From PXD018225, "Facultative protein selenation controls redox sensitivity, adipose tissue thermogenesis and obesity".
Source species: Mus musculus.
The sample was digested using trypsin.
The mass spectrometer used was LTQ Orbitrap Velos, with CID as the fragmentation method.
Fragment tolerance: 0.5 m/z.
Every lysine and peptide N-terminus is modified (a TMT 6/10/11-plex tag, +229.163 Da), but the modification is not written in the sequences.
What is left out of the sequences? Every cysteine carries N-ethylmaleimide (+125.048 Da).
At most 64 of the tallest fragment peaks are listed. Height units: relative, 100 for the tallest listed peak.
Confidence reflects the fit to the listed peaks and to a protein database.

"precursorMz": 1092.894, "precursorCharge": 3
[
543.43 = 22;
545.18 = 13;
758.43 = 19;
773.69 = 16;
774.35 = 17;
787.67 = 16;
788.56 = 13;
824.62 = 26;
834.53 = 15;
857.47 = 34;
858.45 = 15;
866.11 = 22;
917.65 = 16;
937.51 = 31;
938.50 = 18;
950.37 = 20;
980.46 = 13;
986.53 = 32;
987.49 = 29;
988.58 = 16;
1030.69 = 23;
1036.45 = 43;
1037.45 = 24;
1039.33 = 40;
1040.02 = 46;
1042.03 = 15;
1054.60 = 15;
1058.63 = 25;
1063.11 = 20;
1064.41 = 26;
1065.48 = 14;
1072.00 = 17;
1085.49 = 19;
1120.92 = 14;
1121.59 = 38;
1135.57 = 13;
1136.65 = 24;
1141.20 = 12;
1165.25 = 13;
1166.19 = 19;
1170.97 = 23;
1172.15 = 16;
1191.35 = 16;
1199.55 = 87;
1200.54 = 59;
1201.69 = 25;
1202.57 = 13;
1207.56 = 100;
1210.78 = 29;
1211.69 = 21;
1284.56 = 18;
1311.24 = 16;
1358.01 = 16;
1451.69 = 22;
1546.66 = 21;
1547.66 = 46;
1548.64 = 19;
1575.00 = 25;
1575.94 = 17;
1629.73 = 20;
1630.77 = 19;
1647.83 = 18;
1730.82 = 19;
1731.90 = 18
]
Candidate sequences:
- IDATQVEVNPFGETPEGQVVCFDAK (fairly high)
Formula: C140[13C]8H228N32[15N]2O47S; Calculated mass: 3275.6426 Da; Intensity explained: 47%; Bonds covered: 13 of 24; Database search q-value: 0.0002; Neutral mass: 3275.660 Da; Stretches of unproven order: I1-Q5, P10-F11, G12-E13, P15-Q18, D23-K25
Ions assigned:
* 1199.55 = b9
* 1200.54 = b9 13C
* 1036.45 = y6
* 1039.33 = y16(2+)
* 857.47 = b6
* 986.53 = b7
* 937.51 = y5
* 1210.78 = y19(2+)
* 824.62 = y12(2+)
* 1037.45 = y6 13C
* 1170.97 = b20(2+)
* 866.11 = b14(2+)
* 1546.66 = y11
* 1629.73 = b13
* 758.43 = b5
* 1085.49 = b8
* 1730.82 = b14
* 1630.77 = b13 13C
* 1284.56 = b21(2+)
* 1731.90 = b14 13C
* 1647.83 = y12
* 938.50 = y5 13C
* 1072.00 = b18(2+)
* 917.65 = y14(2+)
* 1358.01 = b22(2+)
* 858.45 = b6 13C
* 1120.92 = b19(2+)
* 1135.57 = y7